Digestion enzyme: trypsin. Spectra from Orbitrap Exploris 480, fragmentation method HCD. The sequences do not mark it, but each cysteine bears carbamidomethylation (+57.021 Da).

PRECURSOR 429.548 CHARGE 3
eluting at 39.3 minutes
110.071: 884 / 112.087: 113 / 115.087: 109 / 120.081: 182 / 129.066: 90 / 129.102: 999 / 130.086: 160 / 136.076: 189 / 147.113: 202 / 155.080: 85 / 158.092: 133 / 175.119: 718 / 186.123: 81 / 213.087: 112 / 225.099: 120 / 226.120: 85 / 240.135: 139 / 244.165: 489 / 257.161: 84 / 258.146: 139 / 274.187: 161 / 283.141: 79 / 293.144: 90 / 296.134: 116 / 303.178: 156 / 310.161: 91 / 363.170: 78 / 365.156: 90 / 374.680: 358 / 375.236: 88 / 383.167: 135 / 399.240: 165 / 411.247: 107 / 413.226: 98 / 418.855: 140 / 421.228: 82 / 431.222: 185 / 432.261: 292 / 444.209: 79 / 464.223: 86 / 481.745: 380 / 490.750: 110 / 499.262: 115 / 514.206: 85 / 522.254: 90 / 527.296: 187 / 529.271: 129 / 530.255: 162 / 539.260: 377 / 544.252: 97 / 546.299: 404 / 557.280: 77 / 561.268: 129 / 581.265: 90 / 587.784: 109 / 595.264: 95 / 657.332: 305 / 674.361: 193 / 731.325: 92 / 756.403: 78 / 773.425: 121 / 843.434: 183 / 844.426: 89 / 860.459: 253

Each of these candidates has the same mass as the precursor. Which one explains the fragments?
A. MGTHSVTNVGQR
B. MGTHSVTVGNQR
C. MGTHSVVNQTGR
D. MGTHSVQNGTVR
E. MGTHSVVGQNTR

D; MGTHSVQNGTVR. Ion types: b and y; matched: 8 for A, 7 for B, 6 for C, 10 for D and 6 for E.

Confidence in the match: 99%
Ions assigned:
| m/z | ion |
|---|---|
| 110.071 | Imm-H |
| 175.119 | y1+ |
| 546.299 | y5+ |
| 657.332 | y6-NH3+ |
| 432.261 | y4+ |
| 860.459 | y8+ |
| 674.361 | y6+ |
| 843.434 | y8-NH3+ |
| 274.187 | y2+ |
| 240.135 | internal-GTV-H2O |
| 258.146 | internal-GTV |
| 383.167 | internal-GTHS |
| 158.092 | y1-NH3+ |
| 529.271 | y5-NH3+ |
| 773.425 | y7+ |
| 296.134 | internal-GTH |
| 499.262 | y9++ |
| 112.087 | Imm-R-NH3 |
| 490.750 | y9-NH3++ |
| 595.264 | b6-H2O+ |
| 375.236 | y3+ |
| 514.206 | b5+ |
| 257.161 | y2-NH3+ |
| 756.403 | y7-NH3+ |